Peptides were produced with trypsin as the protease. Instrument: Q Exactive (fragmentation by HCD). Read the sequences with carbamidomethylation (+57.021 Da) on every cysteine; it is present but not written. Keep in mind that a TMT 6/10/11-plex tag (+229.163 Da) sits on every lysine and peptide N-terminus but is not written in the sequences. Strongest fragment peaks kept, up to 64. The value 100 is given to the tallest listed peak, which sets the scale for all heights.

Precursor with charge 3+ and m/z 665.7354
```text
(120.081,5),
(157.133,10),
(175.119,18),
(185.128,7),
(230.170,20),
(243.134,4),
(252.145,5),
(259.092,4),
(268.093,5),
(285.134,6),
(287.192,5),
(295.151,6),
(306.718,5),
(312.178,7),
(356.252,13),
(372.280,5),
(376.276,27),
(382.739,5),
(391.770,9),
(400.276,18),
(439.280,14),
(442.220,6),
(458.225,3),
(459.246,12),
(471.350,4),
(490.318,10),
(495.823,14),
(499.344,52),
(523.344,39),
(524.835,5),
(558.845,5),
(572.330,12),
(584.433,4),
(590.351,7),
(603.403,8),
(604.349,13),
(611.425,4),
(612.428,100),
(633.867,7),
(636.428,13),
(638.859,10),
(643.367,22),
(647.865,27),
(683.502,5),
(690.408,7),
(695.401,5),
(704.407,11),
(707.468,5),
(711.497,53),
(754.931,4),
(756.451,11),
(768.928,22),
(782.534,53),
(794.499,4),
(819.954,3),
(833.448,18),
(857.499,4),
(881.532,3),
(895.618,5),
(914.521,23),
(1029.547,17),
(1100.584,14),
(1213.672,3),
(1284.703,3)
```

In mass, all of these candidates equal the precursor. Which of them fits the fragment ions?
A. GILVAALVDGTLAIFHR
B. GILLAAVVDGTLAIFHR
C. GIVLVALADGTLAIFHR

C; GIVLVALADGTLAIFHR. b and y ions matched in the spectrum: 12 for A, 11 for B and 19 for C.

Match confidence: confident
Annotation: 175.119 y1, 312.178 y2, 459.246 y3, 572.330 y4, 643.367 y5, 756.451 y6, 857.499 y7, 914.521 y8, 1029.547 y9, 1100.584 y10, 1213.672 y11, 1284.703 y12, 287.192 b1, 400.276 b2, 499.344 b3, 612.428 b4, 711.497 b5, 782.534 b6, 895.618 b7, 295.151 y2-NH3, 442.220 y3-NH3, 372.280 a2, 471.350 a3, 584.433 a4, 683.502 a5, 157.133 int. AL-CO, 185.128 int. AL, 285.134 int. FH, 120.081 immonium F, 230.170 cleaved tag